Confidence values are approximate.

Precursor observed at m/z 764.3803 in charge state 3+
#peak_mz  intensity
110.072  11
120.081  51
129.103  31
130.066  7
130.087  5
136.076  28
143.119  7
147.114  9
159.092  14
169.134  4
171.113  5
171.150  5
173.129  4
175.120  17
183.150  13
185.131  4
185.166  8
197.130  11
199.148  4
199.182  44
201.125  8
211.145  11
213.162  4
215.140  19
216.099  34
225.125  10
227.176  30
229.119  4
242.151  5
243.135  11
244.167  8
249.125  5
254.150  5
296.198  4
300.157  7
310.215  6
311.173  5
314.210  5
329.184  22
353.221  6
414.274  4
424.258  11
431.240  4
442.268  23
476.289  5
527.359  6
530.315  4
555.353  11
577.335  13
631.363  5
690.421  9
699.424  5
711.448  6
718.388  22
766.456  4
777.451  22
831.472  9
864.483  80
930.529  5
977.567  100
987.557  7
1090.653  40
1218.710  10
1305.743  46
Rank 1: ELVADDAWLNGEFISTVQQR - very likely
Modifications: none
Chemical formula: C101H155N27O34
Theoretical neutral mass: 2290.1230 Da
Precursor mass error: -1.7 ppm
Cleavages seen: 5 of 19
Neutral mass: 2290.119 Da
Order not shown by the fragments: E1-L2, V3-F13, S15-V17
Ions assigned: 120.08 is immonium F, 159.09 is immonium W, 175.12 is y1, 215.14 is a2, 225.13 is b2-H2O, 243.14 is b2, 314.21 is a3, 431.24 is y3, 718.39 is y6, 831.47 is y7

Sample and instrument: The protease here was trypsin. The method of fragmentation was HCD.